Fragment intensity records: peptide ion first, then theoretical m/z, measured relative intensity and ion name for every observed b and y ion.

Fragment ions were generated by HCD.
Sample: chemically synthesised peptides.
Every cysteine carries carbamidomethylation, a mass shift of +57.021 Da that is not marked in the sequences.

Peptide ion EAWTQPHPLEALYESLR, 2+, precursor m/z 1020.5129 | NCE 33
175.119 8 y1
201.087 3 b2
288.203 2 y2
375.235 9 y3
387.166 14 b3
488.214 12 b4
504.278 3 y4
595.824 4 y10(2+)
616.273 5 b5
664.354 10 y11(2+)
667.341 7 y5
712.880 17 y12(2+)
776.910 1 y13(2+)
780.425 4 y6
827.433 9 y14(2+)
850.384 11 b7
851.462 12 y7
920.473 10 y15(2+)
947.437 1 b8
955.992 3 y16(2+)
980.505 9 y8
1060.521 1 b9
1093.589 5 y9
1189.564 2 b10
1190.642 100 y10
1260.601 2 b11
1327.700 13 y11
1373.685 1 b12
1424.753 75 y12
1536.748 3 b13
1552.812 3 y13
1653.859 4 y14
1665.791 1 b14

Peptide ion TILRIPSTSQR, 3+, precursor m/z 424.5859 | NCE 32
175.119 6 y1
215.139 4 b2
242.666 2 b4(2+)
303.178 1 y2
338.175 3 y6(2+)
390.210 4 y3
472.767 6 y8(2+)
484.324 5 b4
491.257 5 y4
529.309 100 y9(2+)
578.289 7 y5
585.851 13 y10(2+)
597.408 2 b5
675.342 15 y6
781.493 1 b7
788.426 6 y7

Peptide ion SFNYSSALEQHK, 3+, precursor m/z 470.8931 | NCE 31
147.113 11 y1
206.619 1 y3(2+)
235.108 33 b2
284.172 37 y2
327.682 8 y5(2+)
349.151 10 b3
363.201 10 y6(2+)
406.717 18 y7(2+)
412.230 15 y3
450.233 25 y8(2+)
512.214 3 b4
531.764 21 y9(2+)
541.273 44 y4
588.786 18 y10(2+)
654.357 46 y5
725.394 37 y6
812.426 61 y7
899.458 100 y8
1062.521 7 y9

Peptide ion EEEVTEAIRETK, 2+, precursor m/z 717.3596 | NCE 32
147.113 11 y1
248.160 17 y2
259.092 31 b2
377.203 2 y3
388.135 37 b3
423.738 1 y7(2+)
474.261 10 y8(2+)
487.203 5 b4
523.796 11 y9(2+)
533.304 18 y4
588.317 17 y10(2+)
646.388 15 y5
652.838 8 y11(2+)
788.331 2 b7
846.468 36 y7
947.516 100 y8
1046.584 48 y9
1057.516 3 b9
1175.627 28 y10
1186.559 6 b10
1287.606 4 b11
1304.669 1 y11

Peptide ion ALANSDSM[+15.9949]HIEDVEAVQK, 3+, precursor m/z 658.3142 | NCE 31
147.113 23 y1
185.128 76 b2
256.166 13 b3
275.171 19 y2
374.240 9 y3
445.277 13 y4
574.320 6 y5
584.304 5 y10(2+)
657.822 54 y11(2+)
659.299 9 b7
673.388 9 y6
701.338 12 y12(2+)
758.851 14 y13(2+)
788.415 10 y7
802.367 35 y14(2+)
859.388 46 y15(2+)
894.907 100 y16(2+)
917.457 19 y8
1030.542 7 y9
1167.600 7 y10

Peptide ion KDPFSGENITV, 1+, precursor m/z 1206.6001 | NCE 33
219.134 5 y2
244.129 54 b2
341.182 6 b3
488.250 46 b4
575.282 39 b5
719.357 8 y7
761.346 82 b7
875.389 87 b8
963.478 78 y9
988.473 100 b9
1089.521 28 b10

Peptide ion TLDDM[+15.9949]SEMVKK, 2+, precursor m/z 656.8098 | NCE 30
147.113 26 y1
215.139 36 b2
275.208 23 y2
330.166 9 b3
492.230 11 y8(2+)
549.744 29 y9(2+)
606.286 10 y10(2+)
868.427 10 y7
983.454 31 y8
1098.481 100 y9

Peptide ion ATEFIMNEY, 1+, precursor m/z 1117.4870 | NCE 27
173.092 11 b2
182.081 1 y1
302.135 40 b3
311.124 7 y2
425.167 12 y3
449.203 100 b4
556.207 17 y4
562.287 53 b5
669.291 6 y5
693.328 17 b6
807.371 8 b7
816.360 3 y6
936.413 25 b8

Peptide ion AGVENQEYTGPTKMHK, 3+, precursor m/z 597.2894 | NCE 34
129.066 39 b2
147.113 100 y1
228.134 50 b3
284.172 48 y2
399.718 30 y7(2+)
415.212 32 y3
450.242 17 y8(2+)
531.774 26 y9(2+)
543.307 24 y4
596.295 30 y10(2+)
660.324 29 y11(2+)
717.346 88 y12(2+)
728.321 18 b7
741.408 44 y6
781.867 80 y13(2+)
798.429 93 y7
859.912 26 y15(2+)
899.477 84 y8
1062.540 66 y9
1191.583 39 y10